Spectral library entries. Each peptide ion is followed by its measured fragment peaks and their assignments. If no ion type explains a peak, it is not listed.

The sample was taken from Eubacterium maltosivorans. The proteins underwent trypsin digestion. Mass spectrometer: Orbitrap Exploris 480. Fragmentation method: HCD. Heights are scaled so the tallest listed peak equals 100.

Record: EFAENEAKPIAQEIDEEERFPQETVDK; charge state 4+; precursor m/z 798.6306
101.071 11 imm. Q
102.055 27 a1
120.081 15 imm. F
129.102 44 y1-H2O
200.140 14 int AK
201.087 24 int AE
244.094 20 int EN
249.123 71 a2
259.108 10 b2-H2O
262.140 26 y2
277.118 22 b2
315.130 16 int AEN
330.146 20 b3-H2O
462.251 15 y4
624.810 14 y10 2+
702.268 14 b6-H2O
753.858 35 y12 2+
758.365 37 y19 3+
801.056 17 y20 3+
811.368 56 y13 2+
816.414 15 y7
867.918 48 y14 2+
905.781 28 y23 3+
932.435 49 y15 2+
948.787 22 y24 3+
972.486 57 y25 3+
987.968 17 y16-NH3 2+
996.451 25 y16 2+
1031.978 25 y17 2+
1032.482 43 y17 2+ M+1
1128.027 12 y19-H2O 2+
1128.548 15 y19-NH3 2+
1137.052 100 y19 2+
1236.617 17 y21 2+
Reliability: 99%

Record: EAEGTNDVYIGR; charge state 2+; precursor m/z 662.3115
102.055 33 a1
173.092 52 a2
175.119 12 y1
183.077 33 b2-H2O
187.071 18 int EG
201.087 41 b2
232.140 68 y2
312.118 16 b3-H2O
345.224 39 y3
470.183 15 b5-H2O
488.742 15 y9-H2O 2+
508.286 100 y4
607.357 61 y5
699.255 21 b7-H2O
722.381 59 y6
819.392 11 y7-NH3
836.422 79 y7
937.471 40 y8
977.474 12 y9-NH3
994.489 98 y9
1105.534 15 y10-H2O
1106.512 10 y10-NH3
1123.534 44 y10
Reliability: 99%

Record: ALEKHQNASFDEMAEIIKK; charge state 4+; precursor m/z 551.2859
102.055 14 imm. E
104.053 26 imm. M
120.081 7 imm. F
129.102 37 y1-H2O
147.113 8 y1
157.133 100 a2
185.128 90 b2
275.210 12 y2
286.177 20 a3
314.173 9 b3
351.231 7 y6 2+
481.740 8 b9-NH3 2+
501.375 17 y4
621.296 34 b11 2+
630.420 26 y5
677.306 9 b12-NH3 2+
685.818 39 b12 2+
701.454 29 y6
814.481 26 y7-H2O
815.474 74 y7-NH3
832.492 11 y7
892.477 7 b8
961.522 8 y8
Reliability: 99%